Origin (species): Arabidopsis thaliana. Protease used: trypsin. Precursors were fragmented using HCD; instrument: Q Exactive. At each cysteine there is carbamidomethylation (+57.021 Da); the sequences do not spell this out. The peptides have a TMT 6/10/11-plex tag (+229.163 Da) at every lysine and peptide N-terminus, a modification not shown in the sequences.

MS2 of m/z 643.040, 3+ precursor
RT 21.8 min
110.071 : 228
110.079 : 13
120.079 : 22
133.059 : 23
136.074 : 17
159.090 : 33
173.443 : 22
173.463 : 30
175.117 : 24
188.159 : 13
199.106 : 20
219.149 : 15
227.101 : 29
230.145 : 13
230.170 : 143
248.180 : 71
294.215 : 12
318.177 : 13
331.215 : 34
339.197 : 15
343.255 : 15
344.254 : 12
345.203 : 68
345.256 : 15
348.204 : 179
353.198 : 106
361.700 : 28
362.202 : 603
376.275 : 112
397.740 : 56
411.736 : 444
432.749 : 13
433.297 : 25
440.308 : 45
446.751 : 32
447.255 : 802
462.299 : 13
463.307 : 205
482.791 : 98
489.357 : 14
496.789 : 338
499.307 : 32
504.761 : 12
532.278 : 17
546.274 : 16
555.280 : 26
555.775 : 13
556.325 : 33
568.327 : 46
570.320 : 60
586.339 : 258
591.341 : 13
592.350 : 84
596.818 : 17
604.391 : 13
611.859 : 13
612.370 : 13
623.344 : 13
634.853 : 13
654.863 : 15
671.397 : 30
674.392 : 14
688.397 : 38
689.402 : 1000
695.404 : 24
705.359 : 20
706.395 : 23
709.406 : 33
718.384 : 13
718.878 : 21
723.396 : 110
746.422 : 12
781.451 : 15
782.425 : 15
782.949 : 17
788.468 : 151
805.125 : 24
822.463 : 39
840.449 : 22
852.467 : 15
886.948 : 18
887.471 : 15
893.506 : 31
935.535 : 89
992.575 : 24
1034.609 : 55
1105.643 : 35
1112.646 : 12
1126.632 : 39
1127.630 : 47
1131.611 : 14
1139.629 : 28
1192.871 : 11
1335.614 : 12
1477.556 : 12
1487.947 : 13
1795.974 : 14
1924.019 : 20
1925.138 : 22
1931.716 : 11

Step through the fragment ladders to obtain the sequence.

For precursor m/z 643.040 and charge 3+: neutral mass 1926.098 Da.

Take water plus a proton (19.018) as the start and read the y series from the C-terminus:
y1 376.275: +357.257 = K(+229.16)
y2 463.307: +87.032 = S
y3 592.350: +129.043 = E
y4 689.402: +97.052 = P
y5 788.468: +99.066 = V
y6 935.535: +147.067 = F
y7 1034.609: +99.074 = V
y8 1105.643: +71.034 = A
Last y ion to MH+: 821.46 = a gap, not read here

b fragments, read from the N-terminus, starting with one proton (1.007):
b1 331.215: +330.208 = T with the terminal +229.16
b3 499.307: +168.092 = tentatively A + P, order unknown
b4 586.339: +87.032 = S
b5 723.396: +137.057 = H
b6 822.463: +99.067 = V
b7 893.506: +71.043 = A
b8 992.575: +99.069 = V
b9 1139.629: +147.054 = F

These steps get as far as T<gap 168.092>SHVAVFVPESK, leaving the gaps open.

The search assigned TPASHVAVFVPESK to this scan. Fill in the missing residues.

- PA: calculated 168.090, observed 168.092
Its calculated mass is 1926.098 Da, and the precursor gives 1926.098.

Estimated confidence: 99%
Peak assignments:
Imm-H 110.071
Imm-F 120.079
int. PE-28 199.106
int. PE 227.101
intact tag 230.170
b(1) 331.215
y(4)^2+ 345.203
b(5)-18^2+ 353.198
b(5)^2+ 362.202
y(1) 376.275
b(6)^2+ 411.736
b(7)^2+ 447.255
y(2) 463.307
b(8)^2+ 496.789
b(3) 499.307
b(4)-18 568.327
b(9)^2+ 570.320
b(4) 586.339
y(3) 592.350
y(10)^2+ 671.397
y(4) 689.402
a(5) 695.404
y(11)-17^2+ 706.395
b(5) 723.396
y(5) 788.468
b(6) 822.463
b(7) 893.506
y(6) 935.535
b(8) 992.575
y(7) 1034.609
y(8) 1105.643
b(9) 1139.629